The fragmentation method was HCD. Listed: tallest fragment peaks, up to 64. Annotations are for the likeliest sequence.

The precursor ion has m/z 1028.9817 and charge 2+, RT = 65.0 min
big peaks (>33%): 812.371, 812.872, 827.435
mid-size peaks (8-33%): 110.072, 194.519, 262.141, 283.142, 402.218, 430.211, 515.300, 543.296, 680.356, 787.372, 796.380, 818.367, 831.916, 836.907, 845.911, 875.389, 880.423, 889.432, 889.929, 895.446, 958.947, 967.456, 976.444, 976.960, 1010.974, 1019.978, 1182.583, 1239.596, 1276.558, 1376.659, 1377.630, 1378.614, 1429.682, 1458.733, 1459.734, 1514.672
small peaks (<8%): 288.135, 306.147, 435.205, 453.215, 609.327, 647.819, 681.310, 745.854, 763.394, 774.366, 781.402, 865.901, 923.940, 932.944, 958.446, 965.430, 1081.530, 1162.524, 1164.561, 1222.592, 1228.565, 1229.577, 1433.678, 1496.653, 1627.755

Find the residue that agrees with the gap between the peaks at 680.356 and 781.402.
The two peaks differ by 101.046; this matches threonine (T), residue mass 101.048.

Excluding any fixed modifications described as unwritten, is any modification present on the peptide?
Nope.

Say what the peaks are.
681.310 is y8, 818.367 is y9 +H, 875.389 is y10 +G, 976.444 is y11 +T, 1162.524 is y12 +W, 1276.558 is y13 +N, 1514.672 is y15 +HT, 1627.755 is y16 +I, 283.142 is b3 +PGQ, 430.211 is b4 +F, 543.296 is b5 +I, 680.356 is b6 +H, 781.402 is b7 +T, 895.446 is b8 +N, 1081.530 is b9 +W, 1182.583 is b10 +T, 1239.596 is b11 +G, 1376.659 is b12 +H, 1433.678 is b13 +G, 745.854 is b14^2 +G, 796.380 is b15^2 +T, 845.911 is b16^2 +V, 889.432 is b17^2 +S, 932.944 is b18^2 +S, 1496.653 is y15-18, 763.394 is b7-18, 1164.561 is b10-18, 787.372 is b15-18^2, 836.907 is b16-18^2, 880.423 is b17-18^2, 923.940 is b18-18^2, 967.456 is b19-18^2, 402.218 is a4, 515.300 is a5, 1019.978 is prec-18^2, 288.135 is WT internal, 110.072 is imm. H, 889.929 is b17^2 iso1

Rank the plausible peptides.
PGQFIHTNWTGHGGTVSSSS
Reliability: high, 99%
Also possible: -